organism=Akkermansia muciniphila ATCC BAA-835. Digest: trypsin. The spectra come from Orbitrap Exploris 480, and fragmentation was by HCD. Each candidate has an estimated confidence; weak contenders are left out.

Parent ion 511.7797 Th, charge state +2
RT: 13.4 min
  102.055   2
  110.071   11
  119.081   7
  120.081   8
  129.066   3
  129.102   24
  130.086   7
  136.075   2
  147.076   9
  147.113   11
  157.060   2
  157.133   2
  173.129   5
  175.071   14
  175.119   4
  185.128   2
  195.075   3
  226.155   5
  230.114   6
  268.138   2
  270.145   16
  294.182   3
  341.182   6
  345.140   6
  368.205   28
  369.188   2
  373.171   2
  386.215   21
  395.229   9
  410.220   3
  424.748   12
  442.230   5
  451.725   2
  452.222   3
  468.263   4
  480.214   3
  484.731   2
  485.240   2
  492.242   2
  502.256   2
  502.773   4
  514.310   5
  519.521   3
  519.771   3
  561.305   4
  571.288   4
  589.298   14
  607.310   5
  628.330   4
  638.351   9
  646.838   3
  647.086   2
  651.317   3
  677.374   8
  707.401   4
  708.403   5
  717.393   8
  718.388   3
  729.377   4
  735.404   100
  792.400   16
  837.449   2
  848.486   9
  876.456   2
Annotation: 120.081 is imm. F, 129.102 is y(1)-H2O+, 130.086 is y(1)-NH3+, 147.076 is a(2)+, 147.113 is y(1)+, 157.060 is b(2)-H2O+, 175.071 is b(2)+, 226.155 is int. PK, 270.145 is b(3)-H2O+, 294.182 is y(2)+, 341.182 is int. PKD, 368.205 is y(6)++, 395.229 is y(3)+, 424.748 is y(7)++, 442.230 is int. PKDT, 468.263 is y(8)++, 492.242 is y(4)-H2O+, 502.773 is parent-H2O++, 589.298 is int. PKDTF, 628.330 is b(6)+, 638.351 is y(5)+, 717.393 is y(6)-H2O+, 729.377 is b(7)+, 735.404 is y(6)+, 848.486 is y(7)+
Interpretation: SSLPKDTFK - 99%
Modified residues: none
Chemical formula: C46H75N11O15
Error: +0.4 ppm
Intensity explained: 65%
Bonds covered: 7 of 8
Protein: Cell division protein FtsA (ftsA, B2ULV3)
Location: 309-317
Species: Akkermansia muciniphila
Neutral mass: 1021.545 Da
Order not shown by the fragments: K5-D6